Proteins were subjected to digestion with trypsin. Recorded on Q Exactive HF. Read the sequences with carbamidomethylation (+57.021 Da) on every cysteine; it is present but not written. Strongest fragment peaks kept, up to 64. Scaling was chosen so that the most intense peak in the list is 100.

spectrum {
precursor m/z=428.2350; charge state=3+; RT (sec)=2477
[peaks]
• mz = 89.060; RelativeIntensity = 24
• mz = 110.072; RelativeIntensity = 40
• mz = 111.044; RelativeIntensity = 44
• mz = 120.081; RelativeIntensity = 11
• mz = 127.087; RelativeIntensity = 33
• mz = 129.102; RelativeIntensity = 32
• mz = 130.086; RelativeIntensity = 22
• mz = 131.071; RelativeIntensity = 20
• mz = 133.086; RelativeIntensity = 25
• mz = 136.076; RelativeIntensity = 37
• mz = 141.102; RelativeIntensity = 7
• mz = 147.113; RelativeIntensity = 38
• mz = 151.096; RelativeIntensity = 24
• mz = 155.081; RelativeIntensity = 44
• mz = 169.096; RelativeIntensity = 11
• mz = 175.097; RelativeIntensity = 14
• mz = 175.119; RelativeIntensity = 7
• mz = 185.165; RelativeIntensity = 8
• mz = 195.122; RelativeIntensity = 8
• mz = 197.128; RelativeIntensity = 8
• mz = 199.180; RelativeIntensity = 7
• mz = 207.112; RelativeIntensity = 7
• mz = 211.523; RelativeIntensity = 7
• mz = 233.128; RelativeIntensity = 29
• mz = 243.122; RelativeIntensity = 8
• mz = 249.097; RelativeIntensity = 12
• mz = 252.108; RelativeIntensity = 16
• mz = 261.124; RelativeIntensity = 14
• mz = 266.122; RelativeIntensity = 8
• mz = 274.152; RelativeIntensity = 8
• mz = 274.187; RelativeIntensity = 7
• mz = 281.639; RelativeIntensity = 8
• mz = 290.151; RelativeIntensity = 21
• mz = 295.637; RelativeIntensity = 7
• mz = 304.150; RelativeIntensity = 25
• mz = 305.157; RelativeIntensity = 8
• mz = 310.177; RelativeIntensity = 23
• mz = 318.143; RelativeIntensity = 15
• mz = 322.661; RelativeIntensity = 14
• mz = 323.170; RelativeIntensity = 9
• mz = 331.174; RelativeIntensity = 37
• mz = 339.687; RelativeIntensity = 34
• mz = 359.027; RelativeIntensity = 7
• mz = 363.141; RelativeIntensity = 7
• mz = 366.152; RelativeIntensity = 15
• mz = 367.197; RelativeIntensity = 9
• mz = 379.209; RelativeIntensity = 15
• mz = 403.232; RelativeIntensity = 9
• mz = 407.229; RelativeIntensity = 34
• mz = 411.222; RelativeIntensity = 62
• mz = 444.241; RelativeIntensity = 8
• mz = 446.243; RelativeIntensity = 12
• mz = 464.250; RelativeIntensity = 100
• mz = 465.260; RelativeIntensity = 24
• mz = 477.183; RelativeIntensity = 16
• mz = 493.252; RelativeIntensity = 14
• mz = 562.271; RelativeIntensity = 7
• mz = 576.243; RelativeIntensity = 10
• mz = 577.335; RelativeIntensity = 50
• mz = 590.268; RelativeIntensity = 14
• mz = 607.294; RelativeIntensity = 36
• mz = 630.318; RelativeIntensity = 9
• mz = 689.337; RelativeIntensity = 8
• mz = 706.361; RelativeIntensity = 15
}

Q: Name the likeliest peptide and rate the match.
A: IQHNNVIGPYK [0.99]

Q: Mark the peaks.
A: 110.072 [imm H], 129.102 [y1-H2O], 130.086 [y1-NH3], 136.076 [imm Y], 147.113 [y1], 295.637 [b5-NH3^2], 304.150 [b5^2], 310.177 [y2], 318.143 [int(GPY)], 366.152 [int(HNN)], 379.209 [b3], 407.229 [y3], 446.243 [y4-H2O], 464.250 [y4], 465.260 [a4], 493.252 [b4], 577.335 [y5], 590.268 [b5-NH3], 607.294 [b5], 689.337 [b6-NH3], 706.361 [b6]

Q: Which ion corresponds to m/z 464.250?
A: m/z 464.250 is due to y4, that is, the last 4 residues (GPYK), charge 1+.

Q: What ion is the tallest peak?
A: Ion y4 is the peak at m/z 464.250: the last 4 residues (GPYK), charge 1+.

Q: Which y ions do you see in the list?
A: y1, y2, y3, y4 and y5.

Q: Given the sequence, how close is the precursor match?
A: Theoretical m/z 428.2349; mass error +0.2 ppm.